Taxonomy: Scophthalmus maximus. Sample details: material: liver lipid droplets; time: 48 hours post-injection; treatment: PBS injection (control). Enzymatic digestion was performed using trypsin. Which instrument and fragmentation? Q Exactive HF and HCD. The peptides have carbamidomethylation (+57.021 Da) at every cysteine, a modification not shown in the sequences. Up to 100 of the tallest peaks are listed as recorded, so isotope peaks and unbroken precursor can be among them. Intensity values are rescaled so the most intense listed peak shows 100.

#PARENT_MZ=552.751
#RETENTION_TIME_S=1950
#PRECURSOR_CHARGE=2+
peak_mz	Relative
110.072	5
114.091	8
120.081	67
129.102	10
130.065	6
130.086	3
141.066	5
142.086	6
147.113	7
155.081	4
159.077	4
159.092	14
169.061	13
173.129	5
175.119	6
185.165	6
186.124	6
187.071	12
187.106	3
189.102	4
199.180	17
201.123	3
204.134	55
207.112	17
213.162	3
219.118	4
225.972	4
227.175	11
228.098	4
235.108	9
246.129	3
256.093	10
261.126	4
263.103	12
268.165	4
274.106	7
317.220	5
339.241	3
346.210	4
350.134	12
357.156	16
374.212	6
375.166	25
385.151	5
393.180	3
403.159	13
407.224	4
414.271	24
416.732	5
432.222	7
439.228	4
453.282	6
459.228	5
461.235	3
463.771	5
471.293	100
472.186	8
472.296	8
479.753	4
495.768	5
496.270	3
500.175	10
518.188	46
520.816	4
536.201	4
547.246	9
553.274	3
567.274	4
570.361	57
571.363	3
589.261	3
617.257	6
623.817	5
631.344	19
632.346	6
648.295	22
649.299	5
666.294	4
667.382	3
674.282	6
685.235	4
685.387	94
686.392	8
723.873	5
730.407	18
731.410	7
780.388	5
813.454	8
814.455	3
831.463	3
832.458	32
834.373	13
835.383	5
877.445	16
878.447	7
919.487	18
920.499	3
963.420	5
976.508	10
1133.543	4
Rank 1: [+42.0106]-VEWTDQER (90%)
Modified residues: acetylation on the N-terminus
Molecular formula: C47H69N13O18
Intensity explained: 9%
Bond coverage: 6 of 7
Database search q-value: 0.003
Residues the ladder does not order: Q6-E7
Peaks accounted for: y5 = 648.295; imm W = 159.092; y6 = 834.373; y4 = 547.246; a1 = 114.091; y3 = 432.222; y1 = 175.119; b1 = 142.086; y5 M+1 = 649.299; y6 M+1 = 835.383; y7 = 963.420
Probable second peptide in the scan: EGSFDVGPLGK (2+, m/z 553.28): y1 = 147.113; b2 = 187.071; y2 = 204.134; b3 = 274.106; y3 = 317.220; y4 = 414.271; y5 = 471.293; b5 = 536.201; y6 = 570.361; y7 = 685.387; y8 = 832.458; y9 = 919.487; y10 = 976.508